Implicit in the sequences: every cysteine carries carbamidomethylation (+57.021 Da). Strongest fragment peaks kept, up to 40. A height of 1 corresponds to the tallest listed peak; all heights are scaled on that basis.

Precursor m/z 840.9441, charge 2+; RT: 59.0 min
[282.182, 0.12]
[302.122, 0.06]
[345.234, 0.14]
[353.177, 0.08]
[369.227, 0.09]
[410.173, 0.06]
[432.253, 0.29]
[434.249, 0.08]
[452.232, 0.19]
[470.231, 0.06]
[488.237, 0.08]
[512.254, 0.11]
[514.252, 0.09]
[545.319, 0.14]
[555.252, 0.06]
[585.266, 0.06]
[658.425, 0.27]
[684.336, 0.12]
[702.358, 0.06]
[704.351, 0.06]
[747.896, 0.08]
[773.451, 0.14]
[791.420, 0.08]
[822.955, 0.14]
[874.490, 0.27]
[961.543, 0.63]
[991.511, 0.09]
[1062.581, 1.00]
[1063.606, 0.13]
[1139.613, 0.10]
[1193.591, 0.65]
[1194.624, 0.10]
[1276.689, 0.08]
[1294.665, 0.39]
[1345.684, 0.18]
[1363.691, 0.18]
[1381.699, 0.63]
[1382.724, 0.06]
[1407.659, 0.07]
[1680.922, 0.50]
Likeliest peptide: VSISTMTSTDLLSAVR
Reliability: secure, 99%
Modifications: none
Elemental formula: C70H125N19O26S
Precursor mass error: -1.6 ppm
Share of listed intensity explained: 53%
Bonds covered: 10 of 15
Species: Mus musculus
Measured neutral mass: 1679.874 Da
Stretches of unproven order: T5-M6, S13-R16
Identified fragments: y(4) (432.253); y(6) (658.425); y(7) (773.451); y(8) (874.490); y(9) (961.543); y(10) (1062.581); y(12) (1294.665); y(13) (1381.699); y(14)++ (747.896); y(15)++ (791.420); y(13)-H2O (1363.691); b(3)-H2O (282.182); b(7)-H2O (702.358)

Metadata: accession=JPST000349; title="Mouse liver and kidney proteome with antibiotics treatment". Organism of origin: Mus musculus. Peptides were generated by digestion with trypsin. The instrument in this experiment was TripleTOF 5600.